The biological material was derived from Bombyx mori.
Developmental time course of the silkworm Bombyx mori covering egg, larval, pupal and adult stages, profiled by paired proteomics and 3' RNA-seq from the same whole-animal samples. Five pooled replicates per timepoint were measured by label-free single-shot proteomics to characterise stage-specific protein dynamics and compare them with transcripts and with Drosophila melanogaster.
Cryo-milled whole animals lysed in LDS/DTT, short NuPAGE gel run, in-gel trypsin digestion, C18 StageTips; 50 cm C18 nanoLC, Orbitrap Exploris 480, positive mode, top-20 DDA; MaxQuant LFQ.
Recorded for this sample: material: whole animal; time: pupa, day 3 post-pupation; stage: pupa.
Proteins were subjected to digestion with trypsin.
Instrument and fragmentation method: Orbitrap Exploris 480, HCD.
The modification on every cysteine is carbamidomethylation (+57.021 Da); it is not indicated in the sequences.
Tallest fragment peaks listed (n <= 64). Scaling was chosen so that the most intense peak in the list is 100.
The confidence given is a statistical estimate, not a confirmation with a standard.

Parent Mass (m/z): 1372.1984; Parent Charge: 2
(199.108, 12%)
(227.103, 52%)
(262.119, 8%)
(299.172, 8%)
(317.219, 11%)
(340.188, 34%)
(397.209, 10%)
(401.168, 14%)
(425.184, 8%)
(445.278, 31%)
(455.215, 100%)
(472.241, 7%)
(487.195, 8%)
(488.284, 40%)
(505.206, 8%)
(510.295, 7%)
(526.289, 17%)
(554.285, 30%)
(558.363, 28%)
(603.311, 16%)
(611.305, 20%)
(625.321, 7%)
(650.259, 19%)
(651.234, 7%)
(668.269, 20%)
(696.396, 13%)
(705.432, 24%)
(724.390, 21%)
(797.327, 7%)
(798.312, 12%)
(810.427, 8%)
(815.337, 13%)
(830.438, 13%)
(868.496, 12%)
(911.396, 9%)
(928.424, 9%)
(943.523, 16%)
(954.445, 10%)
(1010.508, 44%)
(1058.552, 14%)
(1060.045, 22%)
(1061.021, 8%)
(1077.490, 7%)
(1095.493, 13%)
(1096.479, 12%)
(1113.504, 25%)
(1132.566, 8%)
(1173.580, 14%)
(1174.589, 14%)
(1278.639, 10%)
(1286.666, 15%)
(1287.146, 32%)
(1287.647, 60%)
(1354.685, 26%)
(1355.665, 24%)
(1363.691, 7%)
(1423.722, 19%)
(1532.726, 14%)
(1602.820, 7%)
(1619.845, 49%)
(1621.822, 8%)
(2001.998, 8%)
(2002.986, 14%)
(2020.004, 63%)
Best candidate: GIPELDVPSTDPVHLDDINIDGNGLK
Estimated confidence: 0.99
Molecular formula: C119H191N31O43
Theoretical neutral mass: 2742.3712 Da
Bonds covered: 15 of 25
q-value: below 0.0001
Protein match: Juvenile hormone binding protein (brP2095, Q402D4)
Species: Bombyx mori
Measured neutral mass: 2742.382 Da
Fragment assignments: 455.215 internal PELD; 2020.004 y(19); 1287.647 y(24)++ isotope; 1619.845 y(15); 1010.508 y(19)++; 488.284 y(5); 340.188 internal IPE; 1287.146 y(24)++; 554.285 internal PELDV; 1060.045 y(20)++; 724.390 b(7); 1423.722 y(13); 943.523 y(9); 603.311 y(6); 1286.666 y(12); 401.168 internal PSTD; 2002.986 y(19)-NH3; 1058.552 y(10); 1174.589 y(11) isotope; 1173.580 y(11); 830.438 y(8); 696.396 a(7); 317.219 y(3); 1278.639 y(24)-NH3++; 397.209 b(4); 810.427 y(15)++; 2001.998 y(19)-H2O; 625.321 b(6); 1602.820 y(15)-NH3; 1363.691 parent-NH3++; 510.295 b(5)